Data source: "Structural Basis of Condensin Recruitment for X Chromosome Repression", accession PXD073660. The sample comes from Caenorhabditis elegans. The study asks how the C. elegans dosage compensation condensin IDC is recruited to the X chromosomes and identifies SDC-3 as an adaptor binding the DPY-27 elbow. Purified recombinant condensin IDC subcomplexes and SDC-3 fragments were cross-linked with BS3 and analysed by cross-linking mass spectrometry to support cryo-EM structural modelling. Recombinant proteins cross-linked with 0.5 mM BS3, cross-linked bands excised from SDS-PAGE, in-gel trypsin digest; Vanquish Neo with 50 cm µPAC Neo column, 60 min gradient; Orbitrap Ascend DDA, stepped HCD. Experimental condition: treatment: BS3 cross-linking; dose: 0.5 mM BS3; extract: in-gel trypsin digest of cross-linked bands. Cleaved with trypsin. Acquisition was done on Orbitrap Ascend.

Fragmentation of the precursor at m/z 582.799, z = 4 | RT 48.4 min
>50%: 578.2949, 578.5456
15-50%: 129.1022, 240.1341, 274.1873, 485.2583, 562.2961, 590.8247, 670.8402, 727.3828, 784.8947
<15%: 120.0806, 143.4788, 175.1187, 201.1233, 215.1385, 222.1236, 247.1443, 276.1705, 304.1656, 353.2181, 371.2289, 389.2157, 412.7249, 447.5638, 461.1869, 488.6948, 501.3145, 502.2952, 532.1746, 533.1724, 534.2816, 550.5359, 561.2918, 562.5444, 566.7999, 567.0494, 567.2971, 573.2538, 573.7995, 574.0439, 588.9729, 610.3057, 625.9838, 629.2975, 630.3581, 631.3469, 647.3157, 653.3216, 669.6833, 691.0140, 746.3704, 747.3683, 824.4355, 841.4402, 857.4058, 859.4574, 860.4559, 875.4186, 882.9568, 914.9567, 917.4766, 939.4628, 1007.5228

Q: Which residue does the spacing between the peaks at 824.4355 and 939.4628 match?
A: A gap of 115.0273 fits aspartate (D), residue mass 115.0269.

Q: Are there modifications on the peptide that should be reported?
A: Yes, as follows: oxidation on M5, carbamidomethylation on C9 and carbamidomethylation on H13.

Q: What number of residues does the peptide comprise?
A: Peptide length = 18 residues.

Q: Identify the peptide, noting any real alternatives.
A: EKIEM(+15.99)LDLC(+57.02)LKDH(+57.02)EVNIR (strong, 85%)

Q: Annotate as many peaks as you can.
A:
175.1187	y1
240.1341	b2-H2O
353.2181	b3-H2O
371.2289	b3
412.7249	y6(2+)
447.5638	y10(3+)
485.2583	y11(3+)
501.3145	y4
534.2816	y8(2+)
550.5359	y17(4+)
561.2918	y13(3+)
566.7999	parent-CH4SO(4+)
567.0494	parent-CH4SO(4+) iso1
567.2971	parent-CH4SO(4+) iso2
578.2949	parent-H2O(4+)
578.5456	parent-NH3(4+)
590.8247	y9(2+)
610.3057	y14(3+)
629.2975	b5-H2O
630.3581	y5
653.3216	y15(3+)
670.8402	y10(2+)
691.0140	y16(3+)
727.3828	y11(2+)
784.8947	y12(2+)
824.4355	y6
841.4402	y13(2+)
857.4058	b7-H2O
875.4186	b7
882.9568	y14-CH4SO(2+)
914.9567	y14(2+)
939.4628	y7